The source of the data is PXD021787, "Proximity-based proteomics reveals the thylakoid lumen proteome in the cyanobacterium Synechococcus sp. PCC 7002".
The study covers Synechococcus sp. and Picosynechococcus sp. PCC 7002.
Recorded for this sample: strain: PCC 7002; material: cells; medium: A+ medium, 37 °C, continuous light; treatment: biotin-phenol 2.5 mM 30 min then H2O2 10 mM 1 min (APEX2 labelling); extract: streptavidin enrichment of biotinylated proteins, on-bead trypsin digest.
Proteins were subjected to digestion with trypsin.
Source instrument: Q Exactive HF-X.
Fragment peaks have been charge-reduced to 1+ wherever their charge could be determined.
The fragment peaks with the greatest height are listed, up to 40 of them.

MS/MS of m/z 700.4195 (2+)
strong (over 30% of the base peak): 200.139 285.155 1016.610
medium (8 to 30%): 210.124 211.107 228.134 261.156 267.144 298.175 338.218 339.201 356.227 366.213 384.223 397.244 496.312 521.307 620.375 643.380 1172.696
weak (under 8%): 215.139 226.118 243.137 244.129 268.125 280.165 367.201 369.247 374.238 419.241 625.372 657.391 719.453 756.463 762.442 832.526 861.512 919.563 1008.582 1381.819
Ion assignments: 261.156 = y2; 374.238 = y3; 521.307 = y4; 620.375 = y5; 832.526 = y7; 919.563 = y8; 1016.610 = y9; 1172.696 = y11; 228.134 = b2; 285.155 = b3; 384.223 = b4; 244.129 = y2-NH3; 356.227 = y3-H2O; 210.124 = b2-H2O; 211.107 = b2-NH3; 267.144 = b3-H2O; 366.213 = b4-H2O; 367.201 = b4-NH3; 762.442 = b8-H2O; 861.512 = b9-H2O; 1008.582 = b10-H2O; 200.139 = a2; 280.165 = PSL-H2O internal; 298.175 = PSL internal; 397.244 = VPSL internal; 496.312 = PSLVV internal; 643.380 = PSLVVF internal
Top candidate: QVGVPSLVVFLNK
Estimated probability: 0.80
Close rivals: QVGVPSIVVFLNK (prob. 0.20)
Leucine and isoleucine cannot be told apart here.